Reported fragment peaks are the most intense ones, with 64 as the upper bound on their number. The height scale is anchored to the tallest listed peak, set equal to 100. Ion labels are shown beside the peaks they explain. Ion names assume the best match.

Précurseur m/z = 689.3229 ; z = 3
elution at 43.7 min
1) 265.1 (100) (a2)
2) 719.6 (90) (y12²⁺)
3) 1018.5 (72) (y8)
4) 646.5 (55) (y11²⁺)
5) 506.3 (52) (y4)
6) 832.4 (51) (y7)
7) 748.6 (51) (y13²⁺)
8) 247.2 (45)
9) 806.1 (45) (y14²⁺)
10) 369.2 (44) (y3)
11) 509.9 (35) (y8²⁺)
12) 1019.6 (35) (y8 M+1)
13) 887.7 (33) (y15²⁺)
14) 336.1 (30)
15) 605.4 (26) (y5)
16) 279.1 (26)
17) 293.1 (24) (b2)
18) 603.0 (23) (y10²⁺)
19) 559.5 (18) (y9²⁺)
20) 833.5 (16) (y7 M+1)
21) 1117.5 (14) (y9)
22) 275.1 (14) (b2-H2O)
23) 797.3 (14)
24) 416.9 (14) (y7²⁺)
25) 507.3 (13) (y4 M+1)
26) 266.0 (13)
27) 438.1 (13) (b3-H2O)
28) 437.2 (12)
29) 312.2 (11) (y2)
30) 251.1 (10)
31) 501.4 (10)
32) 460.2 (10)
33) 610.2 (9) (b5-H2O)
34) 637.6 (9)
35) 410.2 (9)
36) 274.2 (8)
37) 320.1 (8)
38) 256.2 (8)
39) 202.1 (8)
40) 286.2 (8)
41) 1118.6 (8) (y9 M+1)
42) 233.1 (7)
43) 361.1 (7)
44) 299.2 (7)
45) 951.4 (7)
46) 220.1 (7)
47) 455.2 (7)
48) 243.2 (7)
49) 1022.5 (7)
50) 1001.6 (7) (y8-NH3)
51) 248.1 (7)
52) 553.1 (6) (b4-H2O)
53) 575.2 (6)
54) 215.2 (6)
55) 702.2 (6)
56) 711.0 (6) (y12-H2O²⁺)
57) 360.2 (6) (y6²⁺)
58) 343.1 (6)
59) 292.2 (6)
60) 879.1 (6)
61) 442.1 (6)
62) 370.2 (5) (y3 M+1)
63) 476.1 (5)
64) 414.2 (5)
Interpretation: EYYDGFSSVWLNVHGHR
Estimated probability: 0.99
Chemical formula: C95H128N26O27
Matched intensity: 72%
Precursor neutral mass: 2064.947 Da
Residues the ladder does not order: E1-Y2, H16-R17

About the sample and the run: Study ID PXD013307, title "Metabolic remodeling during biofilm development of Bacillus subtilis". The sample comes from Bacillus subtilis subsp. subtilis NCIB 3610 = ATCC 6051 = DSM 10. Experimental condition: strain: NCIB 3610; material: pellicle biofilm cells; time: 32 h. Enzyme used for proteolysis: trypsin. The fragmentation method was HCD. Fragments were measured at unit resolution, so match them within 0.5 m/z.